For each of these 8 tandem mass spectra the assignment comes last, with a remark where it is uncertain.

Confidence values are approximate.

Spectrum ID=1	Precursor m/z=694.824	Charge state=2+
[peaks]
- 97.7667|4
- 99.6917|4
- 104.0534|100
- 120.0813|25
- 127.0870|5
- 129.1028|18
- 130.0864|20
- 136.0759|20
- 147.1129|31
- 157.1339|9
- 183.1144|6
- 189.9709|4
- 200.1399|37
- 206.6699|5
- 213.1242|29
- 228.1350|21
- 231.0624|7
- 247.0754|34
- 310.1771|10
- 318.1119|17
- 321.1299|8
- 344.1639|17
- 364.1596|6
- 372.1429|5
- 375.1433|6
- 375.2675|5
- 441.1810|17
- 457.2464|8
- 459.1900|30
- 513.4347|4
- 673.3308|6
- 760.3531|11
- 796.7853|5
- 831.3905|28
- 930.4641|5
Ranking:
#1 (fo)-IAMDVASSEFYK [good]
Modified residues: formylation on the N-terminus | Elemental formula: C62H93N13O21S | Theoretical neutral mass: 1387.6330 Da | Source protein: Enolase (SMACR_00379, A0A8S8ZQ61) | Protein positions: 243-254 | Observed mass: 1387.633 Da
Peak labels: y1 147.11, y2 310.18, y3 457.25, y6 760.35, y7 831.39, y8 930.46, b2 213.12, b3 344.16, b4 459.19, y1-H2O 129.10, y1-NH3 130.09, b4-H2O 441.18, internal MD 247.08, internal AMD 318.11, immonium M 104.05, immonium F 120.08, immonium Y 136.08

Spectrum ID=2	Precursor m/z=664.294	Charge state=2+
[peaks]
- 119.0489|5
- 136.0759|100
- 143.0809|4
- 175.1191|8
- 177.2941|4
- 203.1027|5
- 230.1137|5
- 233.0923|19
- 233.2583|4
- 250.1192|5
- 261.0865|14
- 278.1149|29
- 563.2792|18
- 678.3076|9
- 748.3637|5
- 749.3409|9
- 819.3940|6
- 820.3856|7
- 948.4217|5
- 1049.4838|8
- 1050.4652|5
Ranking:
#1 YNTEAAN(deam)GETTR [firm]
Modified residues: deamidation on N7 | Elemental formula: C53H82N16O24 | Theoretical neutral mass: 1326.5688 Da | Source protein: Maltose/galactoside acetyltransferase domain-containing protein (SMACR_08658, A0A8S8ZKL0) | Protein positions: 52-63 | Observed mass: 1326.573 Da
Peak labels: y1 175.12, y5 563.28, y6 678.31, y7 749.34, y8 820.39, y10 1050.47, b2 278.11, b2-NH3 261.09, a2 250.12, internal AA 143.08, internal TT 203.10, immonium Y 136.08

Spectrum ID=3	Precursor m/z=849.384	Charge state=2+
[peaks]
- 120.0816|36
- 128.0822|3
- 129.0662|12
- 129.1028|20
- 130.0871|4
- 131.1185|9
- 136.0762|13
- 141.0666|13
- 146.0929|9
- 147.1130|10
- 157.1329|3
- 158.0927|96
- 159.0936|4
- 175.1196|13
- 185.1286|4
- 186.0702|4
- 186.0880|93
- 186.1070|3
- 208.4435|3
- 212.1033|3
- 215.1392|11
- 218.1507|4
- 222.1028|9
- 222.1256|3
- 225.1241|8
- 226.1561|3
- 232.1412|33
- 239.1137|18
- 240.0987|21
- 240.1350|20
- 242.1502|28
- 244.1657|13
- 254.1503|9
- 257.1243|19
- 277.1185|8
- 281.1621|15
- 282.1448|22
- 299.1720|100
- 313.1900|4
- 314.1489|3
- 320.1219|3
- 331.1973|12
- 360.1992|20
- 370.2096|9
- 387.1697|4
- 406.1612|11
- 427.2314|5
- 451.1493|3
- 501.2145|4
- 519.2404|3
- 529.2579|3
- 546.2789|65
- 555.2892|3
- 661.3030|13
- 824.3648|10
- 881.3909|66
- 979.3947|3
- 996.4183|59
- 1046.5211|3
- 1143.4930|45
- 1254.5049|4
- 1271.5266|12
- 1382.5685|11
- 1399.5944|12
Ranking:
#1 NAIQQFN(deam)GYDWQGR [firm]
Modified residues: deamidation on N7 | Elemental formula: C75H104N22O24 | Theoretical neutral mass: 1696.7594 Da | Source protein: RRM domain-containing protein (SMACR_08294, A0A8S8ZQ09) | Protein positions: 229-242 | Observed mass: 1696.753 Da
Peak labels: y1 175.12, y2 232.14, y3 360.20, y4 546.28, y5 661.30, y6 824.36, y7 881.39, y8 996.42, y9 1143.49, y11 1399.59, b2 186.09, b3 299.17, b4 427.23, b5 555.29, y4-NH3 529.26, y8-NH3 979.39, y10-NH3 1254.50, y11-NH3 1382.57, b3-H2O 281.16, b3-NH3 282.14, a2 158.09, internal AI-CO 157.13, internal AI 185.13, internal IQ 242.15, internal QQ 257.12, internal AIQ 313.19, internal FN(deam)G 320.12, internal IQQ 370.21, internal N(deam)GYD 451.15, immonium F 120.08, immonium Y 136.08, immonium W 159.09

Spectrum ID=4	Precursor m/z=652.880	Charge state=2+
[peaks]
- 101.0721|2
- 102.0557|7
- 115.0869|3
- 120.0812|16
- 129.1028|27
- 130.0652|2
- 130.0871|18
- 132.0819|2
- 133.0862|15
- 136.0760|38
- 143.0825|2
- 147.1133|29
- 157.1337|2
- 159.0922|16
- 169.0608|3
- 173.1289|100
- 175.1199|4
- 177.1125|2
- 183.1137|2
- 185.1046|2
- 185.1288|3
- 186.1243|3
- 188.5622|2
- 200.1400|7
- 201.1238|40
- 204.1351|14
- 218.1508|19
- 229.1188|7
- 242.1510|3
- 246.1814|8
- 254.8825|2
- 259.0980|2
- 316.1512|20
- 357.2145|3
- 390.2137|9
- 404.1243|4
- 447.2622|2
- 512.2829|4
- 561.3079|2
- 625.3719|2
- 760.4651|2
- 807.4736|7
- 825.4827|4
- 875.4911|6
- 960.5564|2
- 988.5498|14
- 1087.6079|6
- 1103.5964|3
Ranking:
#1 (fo)-RVLDLISYVAK [fair]
Observed mass: 1303.745 Da
Peak labels: y1 147.11, y2 218.15, b1 185.10, b4 512.28, b5 625.37, b7 825.48, b8 988.55, b9 1087.61, y1-H2O 129.10, y1-NH3 130.09, y2-H2O 200.14, y2-NH3 201.12, b7-H2O 807.47, a8 960.56, immonium Y 136.08

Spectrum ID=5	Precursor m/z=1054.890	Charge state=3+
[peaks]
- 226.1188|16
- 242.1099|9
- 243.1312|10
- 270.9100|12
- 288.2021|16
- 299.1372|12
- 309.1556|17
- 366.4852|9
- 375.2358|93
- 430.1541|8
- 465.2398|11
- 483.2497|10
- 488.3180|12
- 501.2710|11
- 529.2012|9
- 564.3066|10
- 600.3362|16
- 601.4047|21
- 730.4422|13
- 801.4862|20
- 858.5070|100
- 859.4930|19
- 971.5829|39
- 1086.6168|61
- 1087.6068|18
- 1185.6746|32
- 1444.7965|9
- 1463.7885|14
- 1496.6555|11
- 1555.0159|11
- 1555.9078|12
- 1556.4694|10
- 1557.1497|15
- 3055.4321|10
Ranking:
#1 GASTALVGSPQTISDSILDYVDLGAELISIR via the M+1 peak [good]
Modified residues: none | Elemental formula: C138H229N35O49 | Theoretical neutral mass: 3160.6503 Da | Source protein: Luciferase-like domain-containing protein (SMACR_04110, A0A8S8ZDT1) | Protein positions: 309-339 | Observed mass: 3161.648 Da (M+1 peak)
Peak labels: y2 288.20, y3 375.24, y4 488.32, y5 601.40, y6 730.44, y7 801.49, y8 858.51, y9 971.58, y10 1086.62, y11 1185.67, y13 1463.79, b6 501.27, b7 600.34, b4-H2O 299.14, b6-H2O 483.25, internal PQ 226.12

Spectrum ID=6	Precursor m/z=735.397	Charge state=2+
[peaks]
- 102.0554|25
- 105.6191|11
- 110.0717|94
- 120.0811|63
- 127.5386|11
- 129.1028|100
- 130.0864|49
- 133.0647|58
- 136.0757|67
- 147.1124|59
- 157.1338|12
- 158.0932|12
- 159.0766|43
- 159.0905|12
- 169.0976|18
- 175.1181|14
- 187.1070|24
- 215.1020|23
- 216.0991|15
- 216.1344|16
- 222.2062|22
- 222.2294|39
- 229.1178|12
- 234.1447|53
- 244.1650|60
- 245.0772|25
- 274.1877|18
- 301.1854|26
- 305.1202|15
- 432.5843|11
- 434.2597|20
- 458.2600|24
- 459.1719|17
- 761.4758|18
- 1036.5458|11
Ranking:
#1 (fo)-SVEDIHTLLSLSK [tentative]
#2 S(fo)VEDIHTLLSLSK [speculative]
Localization is not certain.
Observed mass: 1468.779 Da
Peak labels (first sequence): y1 147.11, y2 234.14, y4 434.26, y7 761.48, b2 215.10, b4 459.17, y1-H2O 129.10, y1-NH3 130.09, y2-H2O 216.13, a2 187.11, immonium E 102.06, immonium H 110.07

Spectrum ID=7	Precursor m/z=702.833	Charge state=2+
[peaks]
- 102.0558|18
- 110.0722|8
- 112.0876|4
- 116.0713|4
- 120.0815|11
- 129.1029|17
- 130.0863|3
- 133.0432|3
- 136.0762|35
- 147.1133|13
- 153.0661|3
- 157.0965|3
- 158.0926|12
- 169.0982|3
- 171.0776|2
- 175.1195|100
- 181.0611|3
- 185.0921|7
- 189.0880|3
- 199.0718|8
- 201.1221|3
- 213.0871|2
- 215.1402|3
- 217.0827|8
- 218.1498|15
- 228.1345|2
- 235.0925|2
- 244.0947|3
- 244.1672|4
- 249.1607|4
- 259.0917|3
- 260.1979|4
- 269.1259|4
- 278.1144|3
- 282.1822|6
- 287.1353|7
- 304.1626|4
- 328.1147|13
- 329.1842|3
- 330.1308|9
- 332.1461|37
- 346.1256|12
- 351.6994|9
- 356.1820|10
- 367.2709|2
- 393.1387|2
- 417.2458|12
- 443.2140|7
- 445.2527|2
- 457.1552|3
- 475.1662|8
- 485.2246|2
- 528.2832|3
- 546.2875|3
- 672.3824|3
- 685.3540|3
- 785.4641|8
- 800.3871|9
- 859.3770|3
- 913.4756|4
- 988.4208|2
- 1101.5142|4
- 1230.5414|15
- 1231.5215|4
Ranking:
#1 (fo)-STEELDREIER [good]
Modified residues: formylation on the N-terminus | Elemental formula: C56H93N17O25 | Theoretical neutral mass: 1403.6529 Da | Source protein: Nuclear segregation protein (SMACR_01685, A0A8S9A1Y0) | Protein positions: 121-131 | Observed mass: 1403.651 Da
Peak labels: y1 175.12, y2 304.16, y3 417.25, y4 546.29, y5++ 351.70, b2 217.08, b3 346.13, b4 475.17, b7 859.38, b8 988.42, b9 1101.51, b10 1230.54, y1-NH3 158.09, y2-NH3 287.14, y4-H2O 528.28, y5-NH3 685.35, y6-NH3 800.39, y7-NH3 913.48, b2-H2O 199.07, b3-H2O 328.11, b4-H2O 457.16, a2 189.09, internal EE 259.09, immonium E 102.06, immonium R-NH3 112.09

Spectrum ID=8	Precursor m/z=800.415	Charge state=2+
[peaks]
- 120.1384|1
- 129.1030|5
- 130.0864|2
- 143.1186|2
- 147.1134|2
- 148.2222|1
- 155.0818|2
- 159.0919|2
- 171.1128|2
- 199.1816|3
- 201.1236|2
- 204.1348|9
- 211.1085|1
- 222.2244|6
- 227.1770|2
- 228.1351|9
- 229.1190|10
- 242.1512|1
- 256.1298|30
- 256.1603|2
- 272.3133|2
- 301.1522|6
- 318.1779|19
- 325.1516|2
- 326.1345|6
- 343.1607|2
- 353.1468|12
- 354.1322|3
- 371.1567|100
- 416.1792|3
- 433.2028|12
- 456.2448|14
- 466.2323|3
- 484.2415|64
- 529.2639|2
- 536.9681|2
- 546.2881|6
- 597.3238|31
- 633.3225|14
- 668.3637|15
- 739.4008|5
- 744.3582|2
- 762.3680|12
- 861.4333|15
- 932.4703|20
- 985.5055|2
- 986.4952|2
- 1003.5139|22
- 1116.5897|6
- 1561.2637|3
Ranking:
#1 (fo)-NLDLLAAVESLDNGK [good]
Modified residues: formylation on the N-terminus | Elemental formula: C68H114N18O26 | Theoretical neutral mass: 1598.8152 Da | Source protein: Aldehyde dehydrogenase (SMACR_08869, A0A8S8ZEQ2) | Protein positions: 97-111 | Observed mass: 1598.815 Da
Peak labels: y1 147.11, y2 204.13, y3 318.18, y4 433.20, y5 546.29, y6 633.32, y7 762.37, y8 861.43, y9 932.47, y10 1003.51, y11 1116.59, b2 256.13, b3 371.16, b4 484.24, b5 597.32, b6 668.36, b7 739.40, y1-H2O 129.10, y1-NH3 130.09, y3-NH3 301.15, y4-NH3 416.18, y5-NH3 529.26, y7-H2O 744.36, y10-H2O 985.51, b3-H2O 353.15, b3-NH3 354.13, b4-H2O 466.23, a2 228.14, a3 343.16, a4 456.24, internal AV-CO 143.12, internal AV 171.11, internal LL-CO 199.18, internal SL 201.12, internal LL 227.18, internal LD 229.12, internal AAV 242.15

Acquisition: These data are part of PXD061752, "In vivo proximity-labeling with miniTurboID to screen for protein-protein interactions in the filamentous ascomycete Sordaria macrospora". This one is from Sordaria macrospora. Mycelium grown 3 days in BMM, biotin pulse; lysis, Strep-Tactin affinity capture of biotinylated proteins, SDS-PAGE, in-gel trypsin digestion, C18 StageTips; nanoLC C18 on Q Exactive HF, data-dependent top10 HCD; MaxQuant LFQ. Protein cleavage by trypsin. Instrument used: Q Exactive HF. Charge deconvolution was applied to those fragments whose charge was readable.